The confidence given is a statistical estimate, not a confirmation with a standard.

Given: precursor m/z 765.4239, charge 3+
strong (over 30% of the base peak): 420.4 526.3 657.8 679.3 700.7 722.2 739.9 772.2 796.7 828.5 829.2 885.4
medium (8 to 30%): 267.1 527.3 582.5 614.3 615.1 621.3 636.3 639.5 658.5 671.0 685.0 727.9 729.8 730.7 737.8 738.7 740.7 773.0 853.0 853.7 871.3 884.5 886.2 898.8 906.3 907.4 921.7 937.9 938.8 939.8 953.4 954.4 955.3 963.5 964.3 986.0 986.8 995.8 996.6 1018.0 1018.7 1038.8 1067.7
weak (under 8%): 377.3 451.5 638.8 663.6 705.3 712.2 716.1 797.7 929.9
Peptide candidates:
- [iTRAQ8plex]-DM[Oxidation]VK[iTRAQ8plex]ELSDIIHEQI (confidence 0.80)
- [iTRAQ8plex]-DM[Oxidation]VK[iTRAQ8plex]ELSDIIHEQL (confidence 0.20)
Neutral mass: 2293.250 Da
Fragment assignments (best match):
m/z 420.4: b(1)+
m/z 526.3: y(4)+
m/z 527.3: y(4)+ isotope
m/z 614.3: b(5)++
m/z 621.3: y(5)-H2O+
m/z 639.5: y(5)+
m/z 671.0: b(6)++
m/z 679.3: b(12)+++
m/z 705.3: b(7)-H2O++
m/z 772.2: b(8)++
m/z 828.5: b(9)++
m/z 885.4: b(10)++
m/z 937.9: y(13)++
m/z 953.4: b(11)++
m/z 954.4: y(8)+
m/z 955.3: y(8)+ isotope
m/z 1018.0: b(12)++
m/z 1067.7: y(9)+

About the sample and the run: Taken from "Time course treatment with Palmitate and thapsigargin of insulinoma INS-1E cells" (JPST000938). The analysed material came from Rattus rattus. Rat INS-1E insulinoma cells were treated with palmitate or thapsigargin over a time course (0, 4, 16, 24 h) in biological duplicate, each set labelled with iTRAQ 8-plex. The study maps the beta-cell proteome response to lipotoxicity and ER stress. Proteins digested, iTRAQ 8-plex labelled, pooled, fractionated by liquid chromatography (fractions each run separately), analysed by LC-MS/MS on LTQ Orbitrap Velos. Sample details: material: INS-1E insulinoma cells; strain: INS-1E. The sample was digested using trypsin. These are CID spectra acquired on LTQ Orbitrap Velos. Fragments were measured at unit resolution, so match them within 0.5 m/z.